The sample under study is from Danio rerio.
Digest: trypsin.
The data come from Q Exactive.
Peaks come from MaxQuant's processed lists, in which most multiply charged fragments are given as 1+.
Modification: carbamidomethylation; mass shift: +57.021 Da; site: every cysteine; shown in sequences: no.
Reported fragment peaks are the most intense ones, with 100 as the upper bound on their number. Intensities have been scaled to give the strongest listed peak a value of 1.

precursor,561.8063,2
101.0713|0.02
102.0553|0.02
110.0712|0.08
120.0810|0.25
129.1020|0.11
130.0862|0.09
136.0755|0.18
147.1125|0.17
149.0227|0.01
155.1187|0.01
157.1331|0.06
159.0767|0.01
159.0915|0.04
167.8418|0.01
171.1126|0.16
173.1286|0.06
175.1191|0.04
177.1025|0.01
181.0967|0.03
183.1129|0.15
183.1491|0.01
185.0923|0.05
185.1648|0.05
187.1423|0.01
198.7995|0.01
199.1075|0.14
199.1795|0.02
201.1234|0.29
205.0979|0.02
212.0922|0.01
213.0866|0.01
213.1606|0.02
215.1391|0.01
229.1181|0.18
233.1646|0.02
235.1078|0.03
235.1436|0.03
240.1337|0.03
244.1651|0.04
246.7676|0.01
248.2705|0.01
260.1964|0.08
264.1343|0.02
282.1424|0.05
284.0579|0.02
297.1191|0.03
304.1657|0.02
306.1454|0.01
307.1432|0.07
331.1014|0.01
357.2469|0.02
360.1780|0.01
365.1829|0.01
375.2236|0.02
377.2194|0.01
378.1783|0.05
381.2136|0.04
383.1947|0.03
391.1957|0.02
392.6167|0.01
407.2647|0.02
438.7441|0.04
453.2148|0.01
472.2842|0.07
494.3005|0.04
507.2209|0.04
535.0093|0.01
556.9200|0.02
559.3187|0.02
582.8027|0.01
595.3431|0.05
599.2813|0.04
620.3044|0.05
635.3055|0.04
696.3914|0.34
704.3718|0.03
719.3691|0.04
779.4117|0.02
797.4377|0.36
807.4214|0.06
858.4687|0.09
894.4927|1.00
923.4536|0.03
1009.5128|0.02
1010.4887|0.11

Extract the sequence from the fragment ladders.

Precursor record: m/z 561.8063 | charge 2+ | neutral mass 1121.598 Da.

Take water plus a proton (19.018) as the start and read the y series from the C-terminus:
y1 147.1125: +128.0947 = K
y2 260.1964: +113.0839 = L/I
y3 407.2647: +147.0683 = F
y4 494.3005: +87.0358 = S
y5 595.3431: +101.0426 = T
y6 696.3914: +101.0483 = T
y7 797.4377: +101.0463 = T
y8 894.4927: +97.0550 = P
y9 1009.5128: +115.0201 = D
From the last y ion to the whole peptide (MH+): 113.09 = L/I

LDPTTTSFLK matches; calculated mass 1121.597 Da. The steps do not tell L from I, so the letters chosen there are not shown by the ladders.

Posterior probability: 0.99
Interpreted peaks: 120.08: imm(F); 129.10: y1-H2O; 130.09: y1-NH3; 147.11: y1; 171.11: internal-PT-CO; 181.10: internal-PT-H2O; 185.09: internal-DP-CO; 199.11: internal-PT; 201.12: a2; 213.09: internal-DP; 229.12: b2; 235.11: internal-SF; 260.20: y2; 407.26: y3; 438.74: y8-H2O 2+; 494.30: y4; 595.34: y5; 635.31: internal-PTTTSF; 696.39: y6; 797.44: y7; 894.49: y8; 1009.51: y9